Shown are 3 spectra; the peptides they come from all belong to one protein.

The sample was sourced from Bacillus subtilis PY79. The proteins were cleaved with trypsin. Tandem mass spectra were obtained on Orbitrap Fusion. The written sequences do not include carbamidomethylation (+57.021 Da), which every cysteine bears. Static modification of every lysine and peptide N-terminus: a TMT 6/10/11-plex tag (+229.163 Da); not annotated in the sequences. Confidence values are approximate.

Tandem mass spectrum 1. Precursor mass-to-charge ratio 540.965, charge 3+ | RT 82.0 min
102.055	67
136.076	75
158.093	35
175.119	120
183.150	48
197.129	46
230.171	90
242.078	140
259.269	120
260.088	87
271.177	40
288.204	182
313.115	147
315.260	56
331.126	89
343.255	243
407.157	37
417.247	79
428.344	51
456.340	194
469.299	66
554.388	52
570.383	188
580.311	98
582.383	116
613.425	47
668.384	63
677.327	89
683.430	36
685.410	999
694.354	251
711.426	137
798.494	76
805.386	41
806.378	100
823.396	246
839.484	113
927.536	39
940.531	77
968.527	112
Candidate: LINDLENYELR (99%)
Ions assigned: 685.410: b4 | 694.354: y5 | 823.396: y6 | 343.255: b1 | 456.340: b2 | 570.383: b3 | 288.204: y2 | 175.119: y1 | 580.311: y4 | 230.171: whole tag | 677.327: y5-NH3 | 417.247: y3 | 798.494: b5 | 136.076: Imm-Y | 102.055: Imm-E | 668.384: b4-NH3 | 315.260: a1 | 428.344: a2 | 805.386: y6-H2O | 271.177: y2-NH3 | 927.536: b6 | 407.157: int(ENY) | 158.093: y1-NH3

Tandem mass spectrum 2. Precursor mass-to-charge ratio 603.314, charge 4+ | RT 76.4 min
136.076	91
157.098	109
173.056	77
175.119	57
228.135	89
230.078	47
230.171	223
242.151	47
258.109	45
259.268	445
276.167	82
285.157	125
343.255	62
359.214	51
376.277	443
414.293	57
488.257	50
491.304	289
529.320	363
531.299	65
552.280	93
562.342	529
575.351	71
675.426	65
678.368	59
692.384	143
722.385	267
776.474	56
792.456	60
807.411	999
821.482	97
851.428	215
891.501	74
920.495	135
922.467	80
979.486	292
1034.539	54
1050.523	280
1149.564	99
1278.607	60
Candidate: LADYDINDEQLDTIADK (99%)
Ions assigned: 807.411: b5 | 562.342: y3 | 376.277: y1 | 529.320: b3 | 491.304: y2 | 230.171: whole tag | 851.428: y13-NH3^2 | 692.384: b4 | 920.495: b6 | 1149.564: b8 | 136.076: Imm-Y | 228.135: int(IN) | 891.501: y6 | 675.426: y4 | 343.255: b1 | 1278.607: b9 | 414.293: b2 | 776.474: y5 | 1034.539: b7 | 242.151: int(QL) | 230.078: int(ND) | 258.109: int(EQ)

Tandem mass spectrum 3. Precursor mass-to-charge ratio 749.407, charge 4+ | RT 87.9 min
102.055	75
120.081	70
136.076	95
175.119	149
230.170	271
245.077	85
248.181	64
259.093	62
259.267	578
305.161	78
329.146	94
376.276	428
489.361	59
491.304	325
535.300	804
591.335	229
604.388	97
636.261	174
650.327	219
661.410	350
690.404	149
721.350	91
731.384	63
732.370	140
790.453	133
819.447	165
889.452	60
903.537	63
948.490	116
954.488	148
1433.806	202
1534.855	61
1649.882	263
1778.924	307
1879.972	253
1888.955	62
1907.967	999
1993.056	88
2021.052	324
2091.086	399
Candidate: VFDVEEAGKTDEEIALEGIDK (99%)
Ions assigned: 1907.967: b13 | 376.276: y1 | 661.410: y4 | 491.304: y2 | 2021.052: b14 | 1778.924: b12 | 230.170: whole tag | 1649.882: b11 | 1879.972: a13 | 591.335: b3 | 1433.806: b9 | 819.447: b5 | 690.404: b4 | 954.488: b13^2 | 790.453: y5 | 948.490: b6 | 604.388: y3 | 1993.056: a14 | 245.077: int(DE) | 102.055: Imm-E | 120.081: Imm-F | 903.537: y6 | 259.093: int(EE) | 1534.855: b10

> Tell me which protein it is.
Probable NADH-dependent butanol dehydrogenase 1 (yugJ, O05239).

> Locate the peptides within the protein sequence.
LINDLENYELR (231-241), VFDVEEAGKTDEEIALEGIDK (311-331), LADYDINDEQLDTIADK (345-361).

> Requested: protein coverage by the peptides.
49 of 387 residues, which is 13%.